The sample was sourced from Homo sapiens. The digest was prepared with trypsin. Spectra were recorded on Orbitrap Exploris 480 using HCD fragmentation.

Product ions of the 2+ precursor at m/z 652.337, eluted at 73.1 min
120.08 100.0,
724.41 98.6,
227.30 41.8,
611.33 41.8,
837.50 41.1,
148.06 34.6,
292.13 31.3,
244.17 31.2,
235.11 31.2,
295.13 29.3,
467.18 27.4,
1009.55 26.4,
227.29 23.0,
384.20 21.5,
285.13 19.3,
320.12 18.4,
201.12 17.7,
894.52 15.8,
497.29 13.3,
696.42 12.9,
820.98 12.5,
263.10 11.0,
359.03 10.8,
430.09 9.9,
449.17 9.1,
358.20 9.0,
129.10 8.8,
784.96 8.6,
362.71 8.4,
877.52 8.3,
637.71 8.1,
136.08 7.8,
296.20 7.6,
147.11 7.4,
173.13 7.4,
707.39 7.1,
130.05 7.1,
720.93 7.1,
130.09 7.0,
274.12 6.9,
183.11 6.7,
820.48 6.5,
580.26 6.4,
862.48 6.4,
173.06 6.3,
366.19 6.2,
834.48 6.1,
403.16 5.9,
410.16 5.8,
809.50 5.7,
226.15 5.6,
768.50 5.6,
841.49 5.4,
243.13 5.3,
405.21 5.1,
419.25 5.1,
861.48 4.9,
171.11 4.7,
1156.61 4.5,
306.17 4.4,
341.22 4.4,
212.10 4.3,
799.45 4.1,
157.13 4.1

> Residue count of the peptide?
The peptide has 11 residues.

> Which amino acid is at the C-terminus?
Glutamate, symbol E.

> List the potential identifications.
1. HFVINLIGDFE: 99%

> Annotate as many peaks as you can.
120.08 is immonium F, 130.05 is y1-H2O, 148.06 is y1, 171.11 is int. IG, 173.06 is int. GD, 235.11 is int. DF-CO, 263.10 is int. DF, 285.13 is b2, 295.13 is y2, 306.17 is b5++, 320.12 is int. GDF, 341.22 is int. INL, 362.71 is b6++, 366.19 is b3-H2O, 384.20 is b3, 410.16 is y3, 419.25 is b7++, 449.17 is y4-H2O, 467.18 is y4, 497.29 is b4, 580.26 is y5, 611.33 is b5, 696.42 is a6, 707.39 is b6-NH3, 724.41 is b6, 809.50 is a7, 820.48 is b7-NH3, 837.50 is b7, 894.52 is b8, 1009.55 is b9, 1156.61 is b10